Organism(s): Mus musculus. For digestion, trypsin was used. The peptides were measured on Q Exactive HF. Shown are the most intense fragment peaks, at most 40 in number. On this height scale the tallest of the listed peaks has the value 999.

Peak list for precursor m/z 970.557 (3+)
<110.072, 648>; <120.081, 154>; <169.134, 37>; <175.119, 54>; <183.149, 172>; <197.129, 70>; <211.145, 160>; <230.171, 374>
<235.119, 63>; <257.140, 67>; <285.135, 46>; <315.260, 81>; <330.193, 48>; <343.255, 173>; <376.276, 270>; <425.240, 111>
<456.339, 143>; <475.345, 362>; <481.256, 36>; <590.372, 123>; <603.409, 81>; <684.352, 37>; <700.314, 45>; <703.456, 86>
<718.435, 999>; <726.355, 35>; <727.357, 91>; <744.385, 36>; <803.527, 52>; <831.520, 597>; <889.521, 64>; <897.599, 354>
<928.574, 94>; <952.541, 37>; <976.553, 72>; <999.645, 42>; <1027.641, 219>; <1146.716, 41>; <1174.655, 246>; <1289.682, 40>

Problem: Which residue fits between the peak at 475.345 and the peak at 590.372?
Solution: The spacing comes out at 115.027. That corresponds to aspartate (D), residue mass 115.027.

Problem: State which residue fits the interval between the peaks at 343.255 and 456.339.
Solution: A residue mass of 113.084, that of leucine or isoleucine (L/I), matches the observed gap of 113.084.

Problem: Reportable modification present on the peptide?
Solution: Yes. The peptide carries the following: a TMT 6/10/11-plex tag on the N-terminus and a TMT 6/10/11-plex tag on K22.

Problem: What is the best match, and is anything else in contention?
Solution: [TMT6plex]-LLFDIPVFHPLVDPTSGELDVK[TMT6plex] (99%)

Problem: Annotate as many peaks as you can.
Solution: 376.276 = y1; 475.345 = y2; 590.372 = y3; 703.456 = y4; 889.521 = y6; 976.553 = y7; 1174.655 = y9; 1289.682 = y10; 343.255 = b1; 456.339 = b2; 603.409 = b3; 718.435 = b4; 831.520 = b5; 928.574 = b6; 1027.641 = b7; 315.260 = a1; 803.527 = a5; 999.645 = a7; 169.134 = PV-CO internal; 183.149 = IP-CO internal; 197.129 = PV internal; 211.145 = IP internal; 235.119 = HP internal; 257.140 = FH-CO internal; 285.135 = FH internal; 425.240 = DIPV internal; 481.256 = PVFH internal; 110.072 = imm H; 120.081 = imm F; 230.171 = intact tag